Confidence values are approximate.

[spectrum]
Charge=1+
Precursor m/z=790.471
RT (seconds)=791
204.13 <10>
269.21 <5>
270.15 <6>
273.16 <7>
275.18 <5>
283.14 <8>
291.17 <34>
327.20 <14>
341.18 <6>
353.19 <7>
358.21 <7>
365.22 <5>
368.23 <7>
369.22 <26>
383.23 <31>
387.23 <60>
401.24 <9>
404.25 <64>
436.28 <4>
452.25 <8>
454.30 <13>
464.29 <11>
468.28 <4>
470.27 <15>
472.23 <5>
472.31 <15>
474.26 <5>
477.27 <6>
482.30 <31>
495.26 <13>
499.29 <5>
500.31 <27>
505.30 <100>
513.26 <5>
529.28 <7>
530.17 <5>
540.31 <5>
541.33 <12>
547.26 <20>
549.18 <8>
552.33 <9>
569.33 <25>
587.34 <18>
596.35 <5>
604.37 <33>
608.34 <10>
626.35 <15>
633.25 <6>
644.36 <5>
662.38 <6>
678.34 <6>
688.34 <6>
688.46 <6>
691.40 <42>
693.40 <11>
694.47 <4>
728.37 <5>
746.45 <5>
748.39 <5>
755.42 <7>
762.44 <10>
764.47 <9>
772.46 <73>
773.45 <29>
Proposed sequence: VVSTISKG (50%); VSVTLSGK (35%)
More than one peptide fits the precursor and some of the fragments.
Matched peaks (best match):
m/z 273.16: y3-18
m/z 291.17: y3
m/z 369.22: b4-18
m/z 387.23: b4
m/z 401.24: internal VSTI
m/z 404.25: y4
m/z 472.31: a5
m/z 482.30: b5-18
m/z 500.31: b5
m/z 505.30: y5
m/z 569.33: b6-18
m/z 587.34: b6
m/z 691.40: y7
m/z 772.46: prec-18
m/z 773.45: prec-17

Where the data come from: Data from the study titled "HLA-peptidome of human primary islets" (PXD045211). The sample originates from Homo sapiens. Recorded for this sample: material: pancreatic islets; clinical group: non-diabetic donor; treatment: none (untreated); extract: HLA class I-bound peptides (W6/32 immunoprecipitation). Which protease was used? None; the peptides were measured undigested. Analysis was carried out on timsTOF SCP.